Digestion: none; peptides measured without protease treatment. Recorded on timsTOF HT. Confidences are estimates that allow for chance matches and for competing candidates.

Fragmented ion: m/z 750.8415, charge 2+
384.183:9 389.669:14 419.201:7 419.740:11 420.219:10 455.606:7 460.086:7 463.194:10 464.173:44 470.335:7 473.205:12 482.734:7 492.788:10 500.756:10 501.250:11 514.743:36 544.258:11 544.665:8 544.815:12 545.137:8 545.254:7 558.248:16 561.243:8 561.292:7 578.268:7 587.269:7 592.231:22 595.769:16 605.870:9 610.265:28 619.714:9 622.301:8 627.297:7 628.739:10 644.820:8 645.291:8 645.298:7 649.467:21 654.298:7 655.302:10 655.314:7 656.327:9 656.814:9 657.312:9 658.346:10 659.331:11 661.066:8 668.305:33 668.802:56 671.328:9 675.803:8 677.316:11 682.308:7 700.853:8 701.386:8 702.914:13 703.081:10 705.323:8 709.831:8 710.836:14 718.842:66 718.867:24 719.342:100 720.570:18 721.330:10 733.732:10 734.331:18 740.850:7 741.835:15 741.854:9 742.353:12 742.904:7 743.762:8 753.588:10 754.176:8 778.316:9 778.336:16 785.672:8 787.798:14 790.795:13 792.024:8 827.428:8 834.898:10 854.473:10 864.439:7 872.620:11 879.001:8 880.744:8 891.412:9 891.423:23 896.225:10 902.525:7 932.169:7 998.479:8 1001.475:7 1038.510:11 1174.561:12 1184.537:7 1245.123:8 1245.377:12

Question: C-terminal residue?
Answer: Phenylalanine, F.

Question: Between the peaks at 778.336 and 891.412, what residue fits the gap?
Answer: Between the peaks lies a gap of 113.076, matching leucine or isoleucine (L/I), for which the residue mass is 113.084.

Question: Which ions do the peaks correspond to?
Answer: b6++ 389.67; b3+ 464.17; y4+ 473.21; b8++ 514.74; b9++ 558.25; b4+ 592.23; y5+ 610.27; y11++ 656.33; b11++ 668.31; y6-H2O+ 705.32; precursor-CH4SO++ 718.84; precursor-CH4SO++ M+1 719.34; precursor-H2O++ 741.84; b6+ 778.34; b7+ 891.41; y8-H2O+ 891.42; y10+ 1174.56

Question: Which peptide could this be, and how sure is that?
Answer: [+42.0106]-M[+15.9949]HHQSVLHSGYF 0.99

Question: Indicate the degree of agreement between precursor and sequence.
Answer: Referenced to the computed m/z of 750.8381, the error is +4.6 ppm.

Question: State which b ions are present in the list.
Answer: b3, b4, b6, b7, b8, b9 and b11.

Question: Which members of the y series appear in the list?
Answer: y4, y5, y10 and y11.

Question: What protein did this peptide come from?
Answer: Delta-aminolevulinic acid dehydratase (Alad, P10518), residues 1 to 12.